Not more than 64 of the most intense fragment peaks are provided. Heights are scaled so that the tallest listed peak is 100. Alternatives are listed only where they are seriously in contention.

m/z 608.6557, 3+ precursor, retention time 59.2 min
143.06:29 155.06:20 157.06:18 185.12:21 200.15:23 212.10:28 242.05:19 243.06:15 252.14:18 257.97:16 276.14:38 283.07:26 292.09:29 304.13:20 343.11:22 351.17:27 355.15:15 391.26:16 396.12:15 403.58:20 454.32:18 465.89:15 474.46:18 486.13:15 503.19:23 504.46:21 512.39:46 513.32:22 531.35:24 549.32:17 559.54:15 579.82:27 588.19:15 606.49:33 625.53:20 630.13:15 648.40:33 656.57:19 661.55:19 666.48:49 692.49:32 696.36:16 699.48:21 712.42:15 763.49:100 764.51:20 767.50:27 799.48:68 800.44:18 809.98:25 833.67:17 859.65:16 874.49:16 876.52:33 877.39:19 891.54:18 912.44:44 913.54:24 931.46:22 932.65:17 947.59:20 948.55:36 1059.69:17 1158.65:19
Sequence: TC[Carbamidomethyl]QLYPNAIASTLVHK[Label:13C(6)15N(2)]
Match probability: 0.99
PTMs: carbamidomethylation on C2 and a heavy SILAC label on K16
Elemental formula: C74[13C]6H130N20[15N]2O24S
Theoretical neutral mass: 1822.9491 Da
Precursor mass error: -2.1 ppm
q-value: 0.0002
From protein: Poly(A) polymerase alpha (PAPOLA, P51003)
Residues: 256-271
Order not shown by the fragments: T1-L4, P6-N7, S11-T12
Ions assigned: y7 (763.49), b5 (666.48), b8 (948.55), b5-H2O (648.40), y8 (876.52), y6 (692.49), y2 (292.09), y11^2 (579.82), y10^2 or b9^2 (531.35), b4 (503.19), y4 (504.46), y7 isotope (764.51), y1 (155.06), y9 (947.59), y12^2 (661.55), y11 (1158.65), y9^2 (474.46), y3 (391.26)

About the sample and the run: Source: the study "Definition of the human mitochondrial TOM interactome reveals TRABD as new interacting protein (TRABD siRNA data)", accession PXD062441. Source species: Homo sapiens. The sample: strain: HEK293 Flp-In T-REx; material: whole cell lysate; medium: SILAC DMEM high glucose with 10% dialyzed FBS; time: 72 h after siRNA transfection; silac mix: TRABD siRNA versus non-targeting siRNA. Proteins were subjected to digestion with trypsin. The instrument was Orbitrap Ascend, and the fragmentation method was HCD. MS2 resolution: low (0.5 m/z tolerance).